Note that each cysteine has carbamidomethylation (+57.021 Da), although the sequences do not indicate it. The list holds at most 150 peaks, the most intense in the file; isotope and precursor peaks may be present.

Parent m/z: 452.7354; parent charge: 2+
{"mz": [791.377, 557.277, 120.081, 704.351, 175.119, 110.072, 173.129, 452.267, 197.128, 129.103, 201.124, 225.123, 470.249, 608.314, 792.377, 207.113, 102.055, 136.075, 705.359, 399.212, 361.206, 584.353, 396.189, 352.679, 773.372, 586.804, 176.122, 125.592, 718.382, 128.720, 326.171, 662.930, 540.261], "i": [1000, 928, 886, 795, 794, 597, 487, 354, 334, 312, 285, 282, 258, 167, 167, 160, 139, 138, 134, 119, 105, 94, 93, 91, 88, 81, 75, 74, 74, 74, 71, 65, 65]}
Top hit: ISFSASHR
Probability correct: 0.99
Modifications: none
Elemental formula: C39H61N13O12
Mass error: -0.0 ppm
Share of listed intensity explained: 73%
Backbone bonds with an ion: 6 of 7
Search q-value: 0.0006
Residues the ladder does not order: S6-H7
Annotation:
| m/z | ion |
|---|---|
| 110.07 | imm H |
| 120.08 | imm F |
| 173.13 | a(2) |
| 175.12 | y(1) |
| 176.12 | y(1)+i |
| 201.12 | b(2) |
| 352.68 | y(6)^2 |
| 396.19 | y(7)^2 |
| 399.21 | y(3) |
| 470.25 | y(4) |
| 540.26 | y(5)-17 |
| 557.28 | y(5) |
| 704.35 | y(6) |
| 705.36 | y(6)+i |
| 773.37 | y(7)-18 |
| 791.38 | y(7) |
| 792.38 | y(7)+i |

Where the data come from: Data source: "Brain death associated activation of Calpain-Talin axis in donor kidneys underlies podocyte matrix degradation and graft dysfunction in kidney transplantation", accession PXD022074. This one is from Homo sapiens. Biopsies homogenised in RIPA with inhibitors; pools of five per outcome separated by SDS-PAGE, lanes cut into horizontal slices, in-gel reduction, alkylation and trypsin digestion; nano-UHPLC-MS/MS on Q Exactive HF, label-free. The sample: run type: fraction series; material: kidney cortex biopsy, pooled; fraction: gel slice 22. Digestion protease: trypsin. The data come from Q Exactive HF.